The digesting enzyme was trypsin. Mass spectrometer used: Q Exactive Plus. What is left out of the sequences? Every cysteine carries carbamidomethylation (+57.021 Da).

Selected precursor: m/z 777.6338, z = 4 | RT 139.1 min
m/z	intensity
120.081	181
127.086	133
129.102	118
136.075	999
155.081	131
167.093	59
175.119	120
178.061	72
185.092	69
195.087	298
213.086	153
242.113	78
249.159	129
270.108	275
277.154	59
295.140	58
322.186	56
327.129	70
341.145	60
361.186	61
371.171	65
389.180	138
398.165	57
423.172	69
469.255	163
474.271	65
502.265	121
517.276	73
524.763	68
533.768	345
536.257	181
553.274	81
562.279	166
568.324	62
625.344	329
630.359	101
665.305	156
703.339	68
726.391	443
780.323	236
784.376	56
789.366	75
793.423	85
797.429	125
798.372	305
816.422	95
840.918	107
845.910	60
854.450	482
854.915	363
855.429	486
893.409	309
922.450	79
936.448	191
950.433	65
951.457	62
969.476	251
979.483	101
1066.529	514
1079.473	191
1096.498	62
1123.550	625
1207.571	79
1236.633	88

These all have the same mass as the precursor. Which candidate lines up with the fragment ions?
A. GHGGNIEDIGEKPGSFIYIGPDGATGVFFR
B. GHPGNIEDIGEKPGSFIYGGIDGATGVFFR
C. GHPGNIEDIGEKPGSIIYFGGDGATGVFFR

Pick A, GHGGNIEDIGEKPGSFIYIGPDGATGVFFR. b and y ions matched to peaks: 26 for A, 10 for B and 10 for C.

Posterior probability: 0.99
Ion assignments: [(175.119, "y1"), (322.186, "y2"), (469.255, "y3"), (568.324, "y4"), (625.344, "y5"), (726.391, "y6"), (797.429, "y7"), (854.450, "y8"), (969.476, "y9"), (1066.529, "y10"), (533.768, "y10²⁺"), (1123.550, "y11"), (562.279, "y11²⁺"), (1236.633, "y12"), (195.087, "b2"), (423.172, "b5"), (536.257, "b6"), (665.305, "b7"), (780.323, "b8"), (893.409, "b9"), (950.433, "b10"), (1079.473, "b11"), (1207.571, "b12"), (798.372, "b16²⁺"), (854.915, "b17²⁺"), (936.448, "b18²⁺"), (524.763, "y10-H2O²⁺"), (553.274, "y11-H2O²⁺"), (789.366, "b16-H2O²⁺"), (845.910, "b17-H2O²⁺"), (167.093, "a2"), (127.086, "int PG-CO"), (155.081, "int PG"), (185.092, "int PD-CO"), (213.086, "int PD"), (242.113, "int PGS"), (249.159, "int IY-CO"), (270.108, "int GPD"), (277.154, "int IY"), (327.129, "int GPDG"), (341.145, "int PDGA"), (389.180, "int PGSF"), (502.265, "int PGSFI"), (120.081, "imm(F)"), (136.075, "imm(Y)")]